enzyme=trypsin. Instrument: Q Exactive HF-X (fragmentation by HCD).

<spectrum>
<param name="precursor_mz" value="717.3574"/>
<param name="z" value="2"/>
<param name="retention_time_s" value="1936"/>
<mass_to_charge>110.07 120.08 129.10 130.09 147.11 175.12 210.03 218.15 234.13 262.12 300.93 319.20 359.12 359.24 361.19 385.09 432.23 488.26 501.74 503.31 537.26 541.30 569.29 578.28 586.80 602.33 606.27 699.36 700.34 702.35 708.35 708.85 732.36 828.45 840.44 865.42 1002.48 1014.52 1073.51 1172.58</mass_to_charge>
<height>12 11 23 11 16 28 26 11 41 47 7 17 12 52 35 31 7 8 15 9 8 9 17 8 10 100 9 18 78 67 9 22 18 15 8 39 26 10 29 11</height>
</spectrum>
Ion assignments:
imm(H)	110.07
imm(F)	120.08
y1-H2O	129.10
y1-NH3	130.09
y1	147.11
y2	218.15
a2	234.13
b2	262.12
y3	319.20
b3	361.19
b4	432.23
y9^2	501.74
y10^2	537.26
a5	541.30
b5	569.29
y11-NH3^2	578.28
y11^2	586.80
y7	702.35
p-H2O^2	708.35
b6	732.36
y8	865.42
y9	1002.48
y10	1073.51
y11	1172.58
Plausible peptides:
#1 NFVAHYPNGDTAK	0.90
Modifications: none; Formula: C64H92N18O20; Theoretical neutral mass: 1432.6735 Da; Mass error: +18.6 ppm; Intensity explained: 53%; Bonds covered: 8 of 12; Protein: DUF1810 family protein (KII88_08590, A0AB35G1K8); Protein positions: 92-104; Residues the ladder does not order: N1-F2, P7-D10